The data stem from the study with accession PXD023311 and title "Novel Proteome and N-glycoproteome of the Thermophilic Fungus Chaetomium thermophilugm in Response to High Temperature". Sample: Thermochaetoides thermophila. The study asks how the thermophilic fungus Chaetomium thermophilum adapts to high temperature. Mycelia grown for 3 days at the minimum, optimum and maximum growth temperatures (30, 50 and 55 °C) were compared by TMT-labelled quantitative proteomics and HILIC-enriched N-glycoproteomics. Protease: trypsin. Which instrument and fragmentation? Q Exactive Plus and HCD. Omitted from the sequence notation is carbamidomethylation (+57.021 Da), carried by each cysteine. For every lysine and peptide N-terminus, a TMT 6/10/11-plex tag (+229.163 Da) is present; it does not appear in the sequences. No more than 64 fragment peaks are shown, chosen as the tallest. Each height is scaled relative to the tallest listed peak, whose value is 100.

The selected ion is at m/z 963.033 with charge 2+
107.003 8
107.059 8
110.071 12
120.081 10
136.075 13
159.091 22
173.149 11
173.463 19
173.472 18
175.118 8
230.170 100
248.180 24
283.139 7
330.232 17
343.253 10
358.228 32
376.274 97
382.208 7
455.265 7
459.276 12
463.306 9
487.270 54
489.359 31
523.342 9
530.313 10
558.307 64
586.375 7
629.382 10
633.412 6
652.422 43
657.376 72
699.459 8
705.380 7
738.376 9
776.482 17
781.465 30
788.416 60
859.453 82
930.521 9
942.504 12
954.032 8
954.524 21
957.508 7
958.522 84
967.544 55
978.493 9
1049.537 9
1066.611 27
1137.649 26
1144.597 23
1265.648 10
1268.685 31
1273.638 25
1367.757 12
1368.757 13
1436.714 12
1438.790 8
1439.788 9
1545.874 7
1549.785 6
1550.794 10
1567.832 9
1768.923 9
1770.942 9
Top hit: QEAVMAVWEYIK
Match confidence: high
Alternatives: none
Chemical formula: C84[13C]8H143N17[15N]2O23S | Theoretical neutral mass: 1924.0534 Da | Share of listed intensity explained: 79% | Backbone bonds with an ion: 11 of 11 | Protein: DM2 domain-containing protein (CTHT_0007300, G0RYN3) | Residues whose order the peaks leave open: none
Annotated peaks: y1 at 376.274 | y2 at 489.359 | y3 at 652.422 | y4 at 781.465 | y5 at 967.544 | y6 at 1066.611 | y7 at 1137.649 | y8 at 1268.685 | y9 at 1367.757 | y10 at 1438.790 | y11 at 1567.832 | b1 at 358.228 | b2 at 487.270 | b3 at 558.307 | b4 at 657.376 | b5 at 788.416 | b6 at 859.453 | b7 at 958.522 | b8 at 1144.597 | b9 at 1273.638 | b10 at 1436.714 | b11 at 1549.785 | a1 at 330.232 | a2 at 459.276 | a3 at 530.313 | a4 at 629.382 | a7 at 930.521 | p-H2O^2+ at 954.032 | p-NH3^2+ at 954.524 | Imm-Y at 136.075 | Imm-W at 159.091 | whole tag at 230.170 | y9 isotope at 1368.757 | y10 isotope at 1439.788 | b11 isotope at 1550.794